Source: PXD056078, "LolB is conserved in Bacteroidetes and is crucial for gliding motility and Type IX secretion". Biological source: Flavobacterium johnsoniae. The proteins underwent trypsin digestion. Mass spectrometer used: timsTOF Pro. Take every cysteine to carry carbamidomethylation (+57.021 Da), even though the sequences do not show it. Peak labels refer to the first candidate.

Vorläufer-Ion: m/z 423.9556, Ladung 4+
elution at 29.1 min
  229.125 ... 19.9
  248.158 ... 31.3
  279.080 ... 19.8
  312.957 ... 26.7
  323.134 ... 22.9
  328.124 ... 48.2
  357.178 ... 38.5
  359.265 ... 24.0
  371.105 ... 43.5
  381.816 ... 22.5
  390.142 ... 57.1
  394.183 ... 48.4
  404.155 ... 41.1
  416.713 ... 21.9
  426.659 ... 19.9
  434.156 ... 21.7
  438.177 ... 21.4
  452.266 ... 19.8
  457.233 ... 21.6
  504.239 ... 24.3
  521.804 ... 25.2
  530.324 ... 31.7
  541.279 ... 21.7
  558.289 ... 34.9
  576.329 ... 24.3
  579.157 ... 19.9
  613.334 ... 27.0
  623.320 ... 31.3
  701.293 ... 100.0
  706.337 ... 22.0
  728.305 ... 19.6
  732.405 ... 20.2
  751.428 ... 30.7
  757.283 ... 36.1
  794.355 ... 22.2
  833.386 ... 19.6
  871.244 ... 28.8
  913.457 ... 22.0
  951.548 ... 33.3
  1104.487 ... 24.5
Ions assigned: 248.158 y2 +TK, 613.334 y5 +HDI, 913.457 y7 +YH, 457.233 y7^2, 357.178 b3 +LEN, 504.239 b4 +F
Best hit: LENFEFYHHDITK - strong, 90%
Modified residues: none
Molecular formula: C79H109N19O23
Monoisotopic mass: 1691.7944 Da
Intensity explained: 14%
Bond coverage: 5 of 12
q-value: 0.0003
Measured neutral mass: 1691.793 Da